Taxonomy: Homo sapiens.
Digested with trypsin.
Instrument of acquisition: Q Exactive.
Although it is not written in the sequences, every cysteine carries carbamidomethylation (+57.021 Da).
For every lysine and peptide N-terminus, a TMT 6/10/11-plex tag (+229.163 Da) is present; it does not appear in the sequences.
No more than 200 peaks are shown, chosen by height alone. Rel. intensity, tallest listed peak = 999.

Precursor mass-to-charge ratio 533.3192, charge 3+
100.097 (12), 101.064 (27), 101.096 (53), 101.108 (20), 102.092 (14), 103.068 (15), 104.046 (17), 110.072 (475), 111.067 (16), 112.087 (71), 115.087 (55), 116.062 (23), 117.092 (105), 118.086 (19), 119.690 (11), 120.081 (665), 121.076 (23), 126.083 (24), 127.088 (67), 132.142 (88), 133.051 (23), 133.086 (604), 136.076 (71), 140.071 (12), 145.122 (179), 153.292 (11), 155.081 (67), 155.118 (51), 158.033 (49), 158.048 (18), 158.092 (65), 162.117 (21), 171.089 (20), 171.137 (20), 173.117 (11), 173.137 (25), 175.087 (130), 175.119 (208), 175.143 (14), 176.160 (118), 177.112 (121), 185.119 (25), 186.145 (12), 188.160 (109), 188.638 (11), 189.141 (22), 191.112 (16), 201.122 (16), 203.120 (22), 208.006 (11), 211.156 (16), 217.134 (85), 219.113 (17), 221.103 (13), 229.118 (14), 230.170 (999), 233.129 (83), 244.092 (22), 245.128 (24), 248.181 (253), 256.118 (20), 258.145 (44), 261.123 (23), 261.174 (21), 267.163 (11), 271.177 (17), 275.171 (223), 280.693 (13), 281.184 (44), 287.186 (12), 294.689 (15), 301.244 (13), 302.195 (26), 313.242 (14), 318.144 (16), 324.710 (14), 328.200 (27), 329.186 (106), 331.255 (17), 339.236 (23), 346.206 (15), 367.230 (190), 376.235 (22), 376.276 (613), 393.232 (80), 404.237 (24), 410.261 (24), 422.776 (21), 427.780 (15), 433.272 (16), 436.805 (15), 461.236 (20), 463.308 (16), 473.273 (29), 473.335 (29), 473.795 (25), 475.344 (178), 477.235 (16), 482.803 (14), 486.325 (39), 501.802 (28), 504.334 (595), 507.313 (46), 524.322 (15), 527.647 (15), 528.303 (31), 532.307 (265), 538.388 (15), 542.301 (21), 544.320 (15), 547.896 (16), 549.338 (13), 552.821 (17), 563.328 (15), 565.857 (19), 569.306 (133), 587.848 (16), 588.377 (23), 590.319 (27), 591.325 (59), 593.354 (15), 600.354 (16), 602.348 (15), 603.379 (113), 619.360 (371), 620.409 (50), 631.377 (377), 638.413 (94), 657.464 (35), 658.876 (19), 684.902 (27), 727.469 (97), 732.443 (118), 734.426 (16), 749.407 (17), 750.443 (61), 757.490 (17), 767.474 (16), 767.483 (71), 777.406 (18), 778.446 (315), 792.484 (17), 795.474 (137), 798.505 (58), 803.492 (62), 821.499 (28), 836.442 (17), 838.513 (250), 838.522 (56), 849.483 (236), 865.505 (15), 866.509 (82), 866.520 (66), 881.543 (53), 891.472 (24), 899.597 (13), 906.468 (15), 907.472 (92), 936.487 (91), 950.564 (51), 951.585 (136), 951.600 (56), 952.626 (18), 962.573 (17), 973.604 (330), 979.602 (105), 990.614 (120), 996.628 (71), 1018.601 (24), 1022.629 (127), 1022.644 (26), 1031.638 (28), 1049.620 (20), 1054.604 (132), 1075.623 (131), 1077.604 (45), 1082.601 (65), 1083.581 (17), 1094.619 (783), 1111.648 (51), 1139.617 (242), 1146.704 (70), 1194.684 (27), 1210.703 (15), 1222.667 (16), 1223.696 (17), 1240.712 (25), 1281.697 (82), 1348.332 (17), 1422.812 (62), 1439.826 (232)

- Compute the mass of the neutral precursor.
  With 1.00728 as the proton mass, (m/z − 1.00728) × 3 = 1596.936 Da.

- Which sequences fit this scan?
  YRVFALDQK - 0.99

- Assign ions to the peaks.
  112.087: immonium R-NH3, 120.081: immonium F, 136.076: immonium Y, 188.638: y1^2, 230.170: whole tag, 275.171: b2^2, 324.710: b3^2, 376.276: y1, 393.232: b1, 486.325: y2-H2O, 504.334: y2, 527.647: precursor-NH3^3, 549.338: b2, 619.360: y3, 620.409: a3, 631.377: b3-NH3, 732.443: y4, 767.474: a4, 778.446: b4-NH3, 795.474: b4, 803.492: y5, 838.513: a5, 849.483: b5-NH3, 866.509: b5, 950.564: y6, 951.600: a6, 962.573: b6-NH3, 979.602: b6, 1049.620: y7, 1077.604: b7-NH3, 1094.619: b7, 1194.684: a8, 1222.667: b8

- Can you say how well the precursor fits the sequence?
  The error is -2.2 ppm, given a calculated m/z of 533.3204.

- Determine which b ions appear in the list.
  b1, b2, b3, b4, b5, b6, b7 and b8.